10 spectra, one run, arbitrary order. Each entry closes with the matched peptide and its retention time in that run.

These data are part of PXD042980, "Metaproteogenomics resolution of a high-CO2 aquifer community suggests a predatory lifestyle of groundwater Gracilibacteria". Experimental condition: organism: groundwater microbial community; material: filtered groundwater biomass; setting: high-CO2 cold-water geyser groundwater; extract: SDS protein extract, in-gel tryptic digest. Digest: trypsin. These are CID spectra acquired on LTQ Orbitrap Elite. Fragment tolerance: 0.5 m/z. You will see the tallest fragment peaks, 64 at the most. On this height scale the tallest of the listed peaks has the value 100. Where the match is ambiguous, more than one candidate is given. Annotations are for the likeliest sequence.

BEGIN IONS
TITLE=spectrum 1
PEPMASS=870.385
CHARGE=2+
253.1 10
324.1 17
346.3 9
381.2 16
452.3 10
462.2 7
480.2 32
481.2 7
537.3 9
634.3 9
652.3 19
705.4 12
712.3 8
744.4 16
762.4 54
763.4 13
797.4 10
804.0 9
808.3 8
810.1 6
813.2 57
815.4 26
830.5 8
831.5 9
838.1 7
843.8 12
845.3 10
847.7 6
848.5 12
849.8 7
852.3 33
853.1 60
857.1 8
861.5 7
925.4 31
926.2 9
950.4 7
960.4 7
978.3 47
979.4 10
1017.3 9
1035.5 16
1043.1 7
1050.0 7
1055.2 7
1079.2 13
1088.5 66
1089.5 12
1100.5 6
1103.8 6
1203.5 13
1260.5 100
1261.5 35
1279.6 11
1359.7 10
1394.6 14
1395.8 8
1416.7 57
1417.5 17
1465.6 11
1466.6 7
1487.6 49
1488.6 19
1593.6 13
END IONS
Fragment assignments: 346.3 (y3 +AQK), 705.4 (y6 +PFD), 762.4 (y7 +G), 925.4 (y8 +Y), 1088.5 (y9 +Y), 1203.5 (y10 +D), 1260.5 (y11 +G), 1359.7 (y12 +V), 1416.7 (y13 +G), 1487.6 (y14 +A), 813.2 (y15^2 +H), 253.1 (b2 +DH), 324.1 (b3 +A), 381.2 (b4 +G), 480.2 (b5 +V), 537.3 (b6 +G), 652.3 (b7 +D), 815.4 (b8 +Y), 978.3 (b9 +Y), 1035.5 (b10 +G), 1279.6 (b12 +PF), 1394.6 (b13 +D), 1465.6 (b14 +A), 1593.6 (b15 +Q), 804.0 (y15-H2O^2), 462.2 (b5-H2O), 634.3 (b7-H2O), 960.4 (b9-H2O), 1017.3 (b10-H2O), 452.3 (a5), 950.4 (a9), 744.4 (y7-H2O or y14^2), 797.4 (b8-H2O or b15^2), 861.5 (precursor-H2O^2), 481.2 (b5 iso1), 763.4 (y7 iso1), 926.2 (y8 iso1), 979.4 (b9 iso1), 1089.5 (y9 iso1), 1261.5 (y11 iso1), 1417.5 (y13 iso1), 1466.6 (b14 iso1), 1488.6 (y14 iso1)
Putative peptide: DHAGVGDYYGPFDAQK
ID confidence: 0.99
Recorded at 47.9 min

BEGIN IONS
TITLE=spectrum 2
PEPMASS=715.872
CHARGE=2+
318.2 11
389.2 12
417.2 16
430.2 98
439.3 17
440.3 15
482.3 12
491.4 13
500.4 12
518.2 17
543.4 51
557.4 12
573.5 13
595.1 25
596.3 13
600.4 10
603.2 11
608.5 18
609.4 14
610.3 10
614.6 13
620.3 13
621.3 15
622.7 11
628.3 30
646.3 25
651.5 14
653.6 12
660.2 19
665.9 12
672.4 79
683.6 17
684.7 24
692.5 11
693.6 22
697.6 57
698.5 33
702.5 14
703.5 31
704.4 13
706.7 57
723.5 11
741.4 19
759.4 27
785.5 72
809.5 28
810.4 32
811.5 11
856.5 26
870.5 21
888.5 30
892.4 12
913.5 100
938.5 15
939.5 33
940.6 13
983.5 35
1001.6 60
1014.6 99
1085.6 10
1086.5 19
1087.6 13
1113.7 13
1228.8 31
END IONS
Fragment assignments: 430.2 (y4), 543.4 (y5 +L), 672.4 (y6 +E), 785.5 (y7 +I), 856.5 (y8 +A), 913.5 (y9 +G), 1014.6 (y10 +T), 1113.7 (y11 +V), 1228.8 (y12 +D), 318.2 (b3 +TTD), 417.2 (b4 +V), 518.2 (b5 +T), 646.3 (b7 +GA), 759.4 (b8 +I), 888.5 (b9 +E), 1001.6 (b10 +L), 500.4 (b5-H2O), 628.3 (b7-H2O), 741.4 (b8-H2O), 870.5 (b9-H2O), 983.5 (b10-H2O), 389.2 (a4), 557.4 (b6-H2O or y11^2), 706.7 (precursor-H2O^2)
Putative peptide: TTDVTGAIELPEGK
ID confidence: 0.99
Recorded at 49.9 min

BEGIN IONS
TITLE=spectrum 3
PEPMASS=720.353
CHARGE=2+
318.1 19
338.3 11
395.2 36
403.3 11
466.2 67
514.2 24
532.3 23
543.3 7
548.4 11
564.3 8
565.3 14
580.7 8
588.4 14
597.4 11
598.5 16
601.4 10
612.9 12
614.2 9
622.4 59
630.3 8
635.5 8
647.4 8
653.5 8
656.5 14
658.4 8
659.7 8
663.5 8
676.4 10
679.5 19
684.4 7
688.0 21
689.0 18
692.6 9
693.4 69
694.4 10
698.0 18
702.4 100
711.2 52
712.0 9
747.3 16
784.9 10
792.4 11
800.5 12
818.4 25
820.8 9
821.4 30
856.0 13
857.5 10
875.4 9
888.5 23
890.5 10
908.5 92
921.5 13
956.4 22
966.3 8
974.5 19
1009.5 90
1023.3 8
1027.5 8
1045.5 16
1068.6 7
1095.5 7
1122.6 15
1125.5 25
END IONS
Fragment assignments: 338.3 (y2 +YR), 395.2 (y3 +G), 466.2 (y4 +A), 565.3 (y5 +V), 622.4 (y6 +G), 693.4 (y7 +A), 821.4 (y8 +Q), 908.5 (y9 +S), 1009.5 (y10 +T), 1122.6 (y11 +L), 597.4 (y12^2 +A), 318.1 (b3 +MDA), 532.3 (b5 +LT), 747.3 (b7 +SQ), 818.4 (b8 +A), 875.4 (b9 +G), 974.5 (b10 +V), 1045.5 (b11 +A), 890.5 (y9-H2O), 514.2 (b5-H2O), 601.4 (b6-H2O), 800.5 (b8-H2O), 857.5 (b9-H2O), 956.4 (b10-H2O), 1027.5 (b11-H2O), 403.3 (a4), 711.2 (precursor-H2O^2), 694.4 (y7 iso1)
Putative peptide: MDALTSQAGVAGYR
ID confidence: 0.99
Recorded at 42.9 min

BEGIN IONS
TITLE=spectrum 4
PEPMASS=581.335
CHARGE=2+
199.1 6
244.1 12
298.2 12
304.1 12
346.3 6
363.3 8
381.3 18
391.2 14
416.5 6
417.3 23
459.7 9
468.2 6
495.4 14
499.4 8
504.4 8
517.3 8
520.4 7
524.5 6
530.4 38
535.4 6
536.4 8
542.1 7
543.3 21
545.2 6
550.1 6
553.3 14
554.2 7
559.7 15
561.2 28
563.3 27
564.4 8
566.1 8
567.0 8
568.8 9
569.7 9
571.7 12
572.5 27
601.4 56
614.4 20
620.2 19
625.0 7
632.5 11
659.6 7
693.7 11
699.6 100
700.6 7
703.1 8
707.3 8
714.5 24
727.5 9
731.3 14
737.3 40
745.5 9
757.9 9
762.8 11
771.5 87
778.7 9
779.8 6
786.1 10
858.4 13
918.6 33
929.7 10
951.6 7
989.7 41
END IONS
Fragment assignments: 304.1 (y2 +ER), 417.3 (y3 +L), 530.4 (y4 +L), 601.4 (y5 +A), 714.5 (y6 +L), 771.5 (y7 +G), 918.6 (y8 +F), 459.7 (y8^2), 989.7 (y9 +A), 495.4 (y9^2), 244.1 (b3 +TAA), 391.2 (b4 +F), 632.5 (b7 +GLA), 745.5 (b8 +L), 858.4 (b9 +L), 543.3 (b6-H2O), 614.4 (b7-H2O), 727.5 (b8-H2O), 363.3 (a4), 572.5 (precursor-H2O^2)
Putative peptide: TAAFGLALLER
ID confidence: 0.99
Recorded at 70.7 min

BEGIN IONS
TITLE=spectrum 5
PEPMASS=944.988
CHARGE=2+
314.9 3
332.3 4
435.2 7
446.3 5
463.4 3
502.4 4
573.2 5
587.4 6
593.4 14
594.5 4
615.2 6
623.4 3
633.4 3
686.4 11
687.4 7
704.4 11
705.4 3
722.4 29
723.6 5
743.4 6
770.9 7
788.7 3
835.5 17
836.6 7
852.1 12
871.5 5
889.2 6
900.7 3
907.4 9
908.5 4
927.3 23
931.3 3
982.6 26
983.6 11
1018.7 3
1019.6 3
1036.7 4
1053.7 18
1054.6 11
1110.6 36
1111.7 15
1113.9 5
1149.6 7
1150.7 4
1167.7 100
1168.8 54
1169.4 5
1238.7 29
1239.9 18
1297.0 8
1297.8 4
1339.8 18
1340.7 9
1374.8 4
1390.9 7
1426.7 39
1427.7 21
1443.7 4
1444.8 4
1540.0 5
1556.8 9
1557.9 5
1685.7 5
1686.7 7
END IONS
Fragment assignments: 446.3 (y4), 593.4 (y5 +F), 835.5 (y7 +LE), 982.6 (y8 +F), 1053.7 (y9 +A), 1110.6 (y10 +G), 1167.7 (y11 +G), 1238.7 (y12 +A), 1339.8 (y13 +T), 1426.7 (y14 +S), 1540.0 (y15 +I), 852.1 (y16^2 +Y), 463.4 (b4), 1054.6 (b11), 1443.7 (b14 +LEF), 1556.8 (b15 +L), 332.3 (b3-H2O), 633.4 (b6-H2O), 623.4 (a6), 704.4 (b7-H2O or y6-H2O), 722.4 (y6 or b7), 594.5 (y5 iso1), 983.6 (y8 iso1), 1111.7 (y10 iso1), 1168.8 (y11 iso1), 1239.9 (y12 iso1), 1340.7 (y13 iso1), 1427.7 (y14 iso1), 1444.8 (b14 iso1), 1557.9 (b15 iso1)
Putative peptide: VSYISTAGGAFLEFLEGK
ID confidence: 0.99
Recorded at 83.7 min

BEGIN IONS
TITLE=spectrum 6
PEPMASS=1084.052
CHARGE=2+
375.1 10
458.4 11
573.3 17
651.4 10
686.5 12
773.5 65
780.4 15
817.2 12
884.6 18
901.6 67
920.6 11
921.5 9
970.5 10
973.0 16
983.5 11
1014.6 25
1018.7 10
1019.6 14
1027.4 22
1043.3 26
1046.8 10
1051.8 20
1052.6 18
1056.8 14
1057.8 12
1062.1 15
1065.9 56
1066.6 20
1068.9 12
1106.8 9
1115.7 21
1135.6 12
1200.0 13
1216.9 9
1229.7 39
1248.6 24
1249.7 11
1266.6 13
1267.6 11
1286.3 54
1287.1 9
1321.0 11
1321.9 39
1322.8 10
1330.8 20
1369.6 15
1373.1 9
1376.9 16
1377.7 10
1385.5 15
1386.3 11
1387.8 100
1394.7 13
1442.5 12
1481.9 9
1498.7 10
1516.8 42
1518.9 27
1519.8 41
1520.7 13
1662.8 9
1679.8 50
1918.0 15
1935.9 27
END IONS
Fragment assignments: 458.4 (y4), 573.3 (y5 +D), 686.5 (y6 +L), 773.5 (y7 +S), 901.6 (y8 +Q), 1014.6 (y9 +I), 1115.7 (y10 +T), 1229.7 (y11 +N), 1330.8 (y12 +T), 1387.8 (y13 +G), 1516.8 (y14 +E), 1679.8 (y15 +Y), 970.5 (y17^2 +M[+15.9949]I), 375.1 (b3 +INM[+15.9949]), 651.4 (b5 +IY), 780.4 (b6 +E), 1266.6 (b11), 1394.7 (b12 +Q), 1935.9 (b17), 1662.8 (y15-NH3), 1018.7 (y18-H2O^2), 920.6 (b8-H2O), 1135.6 (b10-H2O), 1248.6 (b11-H2O), 1918.0 (b17-H2O), 1249.7 (b11-H2O iso1), 1267.6 (b11 iso1)
Putative peptide: INM[+15.9949]IYEGTNTIQSLDLLGR
ID confidence: 0.99
Recorded at 72.2 min

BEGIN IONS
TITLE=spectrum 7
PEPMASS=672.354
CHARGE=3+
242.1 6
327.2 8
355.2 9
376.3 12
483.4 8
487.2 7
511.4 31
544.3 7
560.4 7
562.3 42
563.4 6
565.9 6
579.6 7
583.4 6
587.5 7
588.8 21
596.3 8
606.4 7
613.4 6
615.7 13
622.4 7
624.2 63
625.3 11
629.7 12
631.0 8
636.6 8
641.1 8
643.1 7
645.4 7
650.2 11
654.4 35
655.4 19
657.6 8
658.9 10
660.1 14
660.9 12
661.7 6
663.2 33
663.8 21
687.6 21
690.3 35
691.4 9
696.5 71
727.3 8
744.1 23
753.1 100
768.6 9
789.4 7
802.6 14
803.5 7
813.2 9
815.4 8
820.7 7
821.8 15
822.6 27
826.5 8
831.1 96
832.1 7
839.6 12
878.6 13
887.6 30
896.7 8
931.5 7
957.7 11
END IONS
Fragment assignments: 376.3 (y3 +TQK), 562.3 (y5 +GE), 690.3 (y6 +Q), 789.4 (y7 +V), 560.4 (y10^2 +SEN), 588.8 (y11^2 +G), 624.2 (y12^2 +A), 696.5 (y14^2 +GS), 753.1 (y15^2 +L), 802.6 (y16^2 +V), 831.1 (y17^2 +G), 887.6 (y18^2 +I), 242.1 (b3 +GAL), 355.2 (b4 +I), 511.4 (b6 +GV), 768.6 (b9 +LGS), 839.6 (b10 +A), 663.2 (b15^2), 727.3 (b16^2 +Q), 487.2 (y4-H2O), 544.3 (y5-H2O), 658.9 (y13-H2O^2), 606.4 (b7-H2O), 654.4 (b15-H2O^2), 327.2 (a4), 878.6 (b11-H2O or y18-H2O^2), 563.4 (y5 iso1), 691.4 (y6 iso1)
Putative peptide: GALIGVLGSAGSENVQGETQK
ID confidence: 0.99
Recorded at 54.8 min

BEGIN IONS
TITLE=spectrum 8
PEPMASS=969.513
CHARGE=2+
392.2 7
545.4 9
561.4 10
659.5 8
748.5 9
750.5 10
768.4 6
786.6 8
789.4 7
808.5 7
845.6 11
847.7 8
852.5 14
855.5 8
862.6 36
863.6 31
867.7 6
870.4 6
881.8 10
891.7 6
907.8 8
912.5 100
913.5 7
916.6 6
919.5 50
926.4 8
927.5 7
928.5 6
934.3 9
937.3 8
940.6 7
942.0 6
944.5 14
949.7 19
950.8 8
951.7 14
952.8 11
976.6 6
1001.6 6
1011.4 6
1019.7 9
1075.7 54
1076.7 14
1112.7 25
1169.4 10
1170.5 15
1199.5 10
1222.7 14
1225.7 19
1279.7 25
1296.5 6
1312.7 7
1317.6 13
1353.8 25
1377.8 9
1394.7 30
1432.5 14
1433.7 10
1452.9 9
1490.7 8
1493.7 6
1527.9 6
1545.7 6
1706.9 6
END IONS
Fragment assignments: 561.4 (y5), 862.6 (y8 +PGM[+15.9949]), 919.5 (y9 +G), 976.6 (y10 +G), 1075.7 (y11 +V), 1222.7 (y12 +F), 1279.7 (y13 +G), 1394.7 (y14 +D), 1493.7 (y15 +V), 912.5 (y18^2 +AFL), 659.5 (b6), 1019.7 (b10), 1076.7 (b11 +G), 1377.8 (b14 +PGM[+15.9949]), 1490.7 (b15 +I), 845.6 (b8-H2O), 1001.6 (b10-H2O)
Putative peptide: LAFLVDGFVGGPGM[+15.9949]ITTAR
ID confidence: 0.98
Recorded at 78.6 min

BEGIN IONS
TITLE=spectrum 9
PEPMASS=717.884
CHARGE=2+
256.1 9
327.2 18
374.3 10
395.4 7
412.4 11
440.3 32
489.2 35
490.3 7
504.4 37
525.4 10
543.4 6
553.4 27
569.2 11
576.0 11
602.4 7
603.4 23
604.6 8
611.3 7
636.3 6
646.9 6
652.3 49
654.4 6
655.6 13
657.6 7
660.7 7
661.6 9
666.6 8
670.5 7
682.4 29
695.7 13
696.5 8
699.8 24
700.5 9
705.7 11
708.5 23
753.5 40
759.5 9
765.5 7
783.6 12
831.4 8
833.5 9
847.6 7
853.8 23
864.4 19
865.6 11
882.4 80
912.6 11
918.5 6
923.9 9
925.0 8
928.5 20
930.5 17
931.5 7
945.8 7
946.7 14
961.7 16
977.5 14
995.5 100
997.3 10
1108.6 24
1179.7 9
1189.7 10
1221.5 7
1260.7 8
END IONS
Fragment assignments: 374.3 (y3 +QAR), 489.2 (y4 +D), 652.3 (y5 +Y), 753.5 (y6 +T), 882.4 (y7 +E), 995.5 (y8 +I), 1108.6 (y9 +I), 1179.7 (y10 +A), 646.9 (y11^2 +L), 256.1 (b3 +AAL), 327.2 (b4 +A), 440.3 (b5 +I), 553.4 (b6 +I), 682.4 (b7 +E), 783.6 (b8 +T), 946.7 (b9 +Y), 1189.7 (b11 +DQ), 1260.7 (b12 +A), 864.4 (y7-H2O), 977.5 (y8-H2O), 765.5 (b8-H2O), 928.5 (b9-H2O), 412.4 (a5), 525.4 (a6), 654.4 (a7), 918.5 (a9), 490.3 (y4 iso1), 865.6 (y7-H2O iso1)
Putative peptide: AALAIIETYDQAR
ID confidence: 0.99
Recorded at 58.2 min

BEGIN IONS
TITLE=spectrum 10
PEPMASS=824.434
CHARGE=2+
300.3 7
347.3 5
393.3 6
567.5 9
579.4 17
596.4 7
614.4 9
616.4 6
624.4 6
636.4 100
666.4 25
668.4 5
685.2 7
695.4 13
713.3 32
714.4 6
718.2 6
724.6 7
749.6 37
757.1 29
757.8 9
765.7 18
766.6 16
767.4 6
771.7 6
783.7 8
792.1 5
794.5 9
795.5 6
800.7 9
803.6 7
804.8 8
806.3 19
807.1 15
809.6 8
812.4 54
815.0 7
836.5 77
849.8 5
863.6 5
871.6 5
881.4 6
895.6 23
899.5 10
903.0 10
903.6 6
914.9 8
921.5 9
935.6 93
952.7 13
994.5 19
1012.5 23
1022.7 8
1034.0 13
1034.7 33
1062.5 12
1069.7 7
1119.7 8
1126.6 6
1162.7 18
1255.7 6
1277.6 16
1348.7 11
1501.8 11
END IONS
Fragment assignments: 393.3 (y3 +FVK), 579.4 (y5 +GE), 636.4 (y6 +G), 749.6 (y7 +L), 836.5 (y8 +S), 935.6 (y9 +V), 1034.7 (y10 +V), 1162.7 (y11 +Q), 1277.6 (y12 +D), 1348.7 (y13 +A), 724.6 (y14^2 +V), 300.3 (b3 +AEV), 614.4 (b6 +ADQ), 713.3 (b7 +V), 812.4 (b8 +V), 899.5 (b9 +S), 1012.5 (b10 +L), 1069.7 (b11 +G), 1126.6 (b12 +G), 1255.7 (b13 +E), 1501.8 (b15 +FV), 596.4 (b6-H2O), 695.4 (b7-H2O), 794.5 (b8-H2O), 881.4 (b9-H2O), 994.5 (b10-H2O), 871.6 (a9), 714.4 (b7 iso1)
Putative peptide: AEVADQVVSLGGEFVK
ID confidence: 0.99
Recorded at 67.4 min